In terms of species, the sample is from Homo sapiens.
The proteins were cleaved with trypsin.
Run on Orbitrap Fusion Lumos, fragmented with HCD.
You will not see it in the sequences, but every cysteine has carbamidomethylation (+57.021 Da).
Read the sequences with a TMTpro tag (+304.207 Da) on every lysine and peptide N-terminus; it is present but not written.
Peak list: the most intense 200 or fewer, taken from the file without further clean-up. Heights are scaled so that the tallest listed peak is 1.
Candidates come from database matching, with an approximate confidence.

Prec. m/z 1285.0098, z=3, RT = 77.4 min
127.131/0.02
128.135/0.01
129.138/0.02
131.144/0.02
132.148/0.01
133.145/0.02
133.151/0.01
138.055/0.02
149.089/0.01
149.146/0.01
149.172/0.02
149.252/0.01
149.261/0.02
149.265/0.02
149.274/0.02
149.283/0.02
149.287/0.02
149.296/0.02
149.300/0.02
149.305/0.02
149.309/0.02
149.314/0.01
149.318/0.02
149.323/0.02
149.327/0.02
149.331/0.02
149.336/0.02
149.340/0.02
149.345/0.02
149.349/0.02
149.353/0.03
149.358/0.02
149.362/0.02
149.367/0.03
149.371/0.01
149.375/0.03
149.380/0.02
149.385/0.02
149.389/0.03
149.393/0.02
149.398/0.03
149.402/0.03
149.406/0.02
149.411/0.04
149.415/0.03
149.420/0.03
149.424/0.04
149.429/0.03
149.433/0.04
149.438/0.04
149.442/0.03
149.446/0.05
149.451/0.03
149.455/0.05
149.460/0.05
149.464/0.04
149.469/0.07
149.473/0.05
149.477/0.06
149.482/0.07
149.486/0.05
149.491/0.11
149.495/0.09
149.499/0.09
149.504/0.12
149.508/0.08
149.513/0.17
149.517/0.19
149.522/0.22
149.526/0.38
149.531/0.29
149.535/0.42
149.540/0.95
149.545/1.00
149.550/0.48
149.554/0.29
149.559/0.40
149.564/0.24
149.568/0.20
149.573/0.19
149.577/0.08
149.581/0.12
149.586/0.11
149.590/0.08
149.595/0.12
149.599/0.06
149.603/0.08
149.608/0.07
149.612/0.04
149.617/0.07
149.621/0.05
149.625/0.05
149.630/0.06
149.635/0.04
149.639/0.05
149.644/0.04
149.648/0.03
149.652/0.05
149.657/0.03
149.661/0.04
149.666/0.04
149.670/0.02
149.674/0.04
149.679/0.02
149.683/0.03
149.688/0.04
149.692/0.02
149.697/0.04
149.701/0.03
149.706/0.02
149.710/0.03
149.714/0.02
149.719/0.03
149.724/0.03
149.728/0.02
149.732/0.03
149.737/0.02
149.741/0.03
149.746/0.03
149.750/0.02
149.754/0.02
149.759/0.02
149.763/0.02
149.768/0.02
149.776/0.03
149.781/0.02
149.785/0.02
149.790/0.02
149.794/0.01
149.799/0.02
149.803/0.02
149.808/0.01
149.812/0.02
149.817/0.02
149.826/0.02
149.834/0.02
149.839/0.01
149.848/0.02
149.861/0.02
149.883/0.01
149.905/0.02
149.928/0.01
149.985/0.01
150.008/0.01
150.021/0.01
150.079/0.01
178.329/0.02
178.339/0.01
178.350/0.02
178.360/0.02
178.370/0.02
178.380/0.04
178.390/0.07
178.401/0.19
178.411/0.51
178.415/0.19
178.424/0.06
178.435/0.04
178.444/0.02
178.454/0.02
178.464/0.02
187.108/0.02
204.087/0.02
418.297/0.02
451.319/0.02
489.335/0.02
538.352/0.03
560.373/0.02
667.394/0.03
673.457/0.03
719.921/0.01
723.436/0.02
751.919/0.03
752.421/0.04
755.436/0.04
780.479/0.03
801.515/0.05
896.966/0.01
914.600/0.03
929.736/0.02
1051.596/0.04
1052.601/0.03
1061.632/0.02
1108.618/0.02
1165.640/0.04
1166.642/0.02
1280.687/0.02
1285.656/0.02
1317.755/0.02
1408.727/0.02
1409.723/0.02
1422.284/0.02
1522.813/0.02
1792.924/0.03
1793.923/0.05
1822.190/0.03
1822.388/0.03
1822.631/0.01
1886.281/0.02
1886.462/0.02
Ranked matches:
  LAALQLM(ox)QQNASQLETPSSLENGGPSSLESK - highly likely, 90%
Mods: oxidation on M7
Intensity explained: 6%
From protein: Clustered mitochondria protein homolog (CLUH, O75153)
Species: Homo sapiens
Precursor neutral mass: 3852.008 Da
Order not fixed by the main ion series: N10-T16, P17-L20, E21-N22, P25-S27
Peaks accounted for: 451.319 y1, 538.352 y2, 667.394 y3, 780.479 y4, 1051.596 y7, 1108.618 y8, 1165.640 y9, 1408.727 y11, 1792.924 y15, 896.966 y15++, 418.297 b1, 489.335 b2, 560.373 b3, 673.457 b4, 801.515 b5, 914.600 b6, 1061.632 b7, 1317.755 b9, 127.131 tag reporter, 128.135 tag reporter, 129.138 tag reporter, 131.144 tag reporter, 132.148 tag reporter, 133.145 tag reporter, 133.151 tag reporter, 1052.601 y7 M+1, 1166.642 y9 M+1, 1409.723 y11 M+1, 1793.923 y15 M+1